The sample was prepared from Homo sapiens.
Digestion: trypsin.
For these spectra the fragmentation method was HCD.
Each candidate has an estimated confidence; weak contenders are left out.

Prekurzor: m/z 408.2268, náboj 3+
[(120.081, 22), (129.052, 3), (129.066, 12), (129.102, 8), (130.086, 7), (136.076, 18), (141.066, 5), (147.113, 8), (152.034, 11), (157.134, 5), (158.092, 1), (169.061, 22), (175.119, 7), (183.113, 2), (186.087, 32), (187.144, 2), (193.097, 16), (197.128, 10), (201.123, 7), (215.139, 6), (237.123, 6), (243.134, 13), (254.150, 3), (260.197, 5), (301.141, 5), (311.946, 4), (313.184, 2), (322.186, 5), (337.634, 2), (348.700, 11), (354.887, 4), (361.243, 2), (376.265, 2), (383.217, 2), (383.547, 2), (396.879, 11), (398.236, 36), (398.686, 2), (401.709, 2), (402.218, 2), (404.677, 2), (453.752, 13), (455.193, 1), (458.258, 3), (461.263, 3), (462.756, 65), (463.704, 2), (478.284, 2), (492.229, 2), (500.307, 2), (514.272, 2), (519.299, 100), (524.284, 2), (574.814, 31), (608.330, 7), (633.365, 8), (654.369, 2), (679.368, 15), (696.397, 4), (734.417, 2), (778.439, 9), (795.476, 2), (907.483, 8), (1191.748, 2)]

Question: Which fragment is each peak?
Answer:
| m/z | ion |
|---|---|
| 519.299 | y(8)^2 |
| 462.756 | y(7)^2 |
| 398.236 | y(6)^2 |
| 186.087 | b(2) |
| 574.814 | y(9)-NH3^2 |
| 169.061 | b(2)-NH3 |
| 120.081 | immonium F |
| 679.368 | y(5)-NH3 |
| 453.752 | y(7)-H2O^2 |
| 243.134 | internal-IE |
| 348.700 | y(5)^2 |
| 778.439 | y(6)-NH3 |
| 907.483 | y(7)-NH3 |
| 175.119 | y(1) |
| 608.330 | y(4)-NH3 |
| 215.139 | internal-IE-CO |
| 322.186 | y(2) |
| 696.397 | y(5) |
| 461.263 | y(3)-NH3 |
| 313.184 | y(4)^2 |
| 478.284 | y(3) |
| 158.092 | a(2) |

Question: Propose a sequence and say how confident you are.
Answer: GQIEVAFRFR
Reliability: 0.99

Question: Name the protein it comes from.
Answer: Histidine ammonia-lyase (HAL, P42357), residues 360 to 369.